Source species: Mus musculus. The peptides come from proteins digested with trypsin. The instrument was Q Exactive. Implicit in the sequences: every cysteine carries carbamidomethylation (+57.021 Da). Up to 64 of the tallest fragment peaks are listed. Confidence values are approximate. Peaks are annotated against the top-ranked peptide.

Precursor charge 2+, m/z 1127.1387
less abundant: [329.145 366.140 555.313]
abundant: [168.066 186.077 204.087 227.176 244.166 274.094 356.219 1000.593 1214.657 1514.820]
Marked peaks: 244.166 is y2 | 1000.593 is y9 | 1514.820 is y15 | 227.176 is b2 | 356.219 is b3 | 555.313 is b5 | 329.145 is EAQ internal
Assignment: LLEAQLASGGVVDPVNSVFLPK
Confidence in the match: 90%
Modified residues: none
Molecular formula: C103H169N25O31
Share of listed intensity explained: 49%
Backbone bonds with an ion: 6 of 21
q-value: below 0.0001
Protein match: Desmoplakin (Dsp, E9Q557)
Protein positions: 2136-2157